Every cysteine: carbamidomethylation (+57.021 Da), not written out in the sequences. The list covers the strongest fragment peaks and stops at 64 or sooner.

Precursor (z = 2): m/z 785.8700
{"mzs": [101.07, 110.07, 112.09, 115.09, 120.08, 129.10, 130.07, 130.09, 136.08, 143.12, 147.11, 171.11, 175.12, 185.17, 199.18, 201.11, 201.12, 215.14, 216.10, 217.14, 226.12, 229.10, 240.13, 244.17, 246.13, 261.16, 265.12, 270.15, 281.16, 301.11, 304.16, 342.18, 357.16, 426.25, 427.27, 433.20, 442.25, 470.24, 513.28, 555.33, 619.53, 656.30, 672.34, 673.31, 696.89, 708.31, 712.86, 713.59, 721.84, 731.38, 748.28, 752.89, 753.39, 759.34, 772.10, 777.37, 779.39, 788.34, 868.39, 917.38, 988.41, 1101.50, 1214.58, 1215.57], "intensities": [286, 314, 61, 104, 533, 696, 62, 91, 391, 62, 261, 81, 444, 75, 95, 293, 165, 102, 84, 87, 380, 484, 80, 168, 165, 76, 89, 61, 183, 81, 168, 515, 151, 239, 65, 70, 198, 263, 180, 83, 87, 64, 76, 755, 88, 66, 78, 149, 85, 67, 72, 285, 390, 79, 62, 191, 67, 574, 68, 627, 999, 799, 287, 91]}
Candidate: GAPMLLAEN[Deamidated]CSPGPR (99%)
PTMs: deamidation on N9 | Elemental formula: C65H107N19O22S2 | Monoisotopic mass: 1569.7279 Da | Precursor error: -1.6 ppm | Backbone bonds with an ion: 11 of 14 | Source protein: Ciliary microtubule associated protein 1A (CIMAP1A, Q96PU9) | Taxon: Homo sapiens
Fragment matches: a2+ = 101.07, immonium R-NH3 = 112.09, y1+ = 175.12, int. PM-CO = 201.11, b3+ = 226.12, int. PM = 229.10, int. PML = 342.18, b4+ = 357.16, y4+ = 426.25, a5+ = 442.25, b5+ = 470.24, y5+ = 513.28, y6+ = 673.31, y13++ = 721.84, y7+ = 788.34, y8+ = 917.38, y9+ = 988.41, y10+ = 1101.50, y11+ = 1214.58

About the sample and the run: The biological source of the sample is Homo sapiens. The digesting enzyme was trypsin. Fragmentation technique: HCD.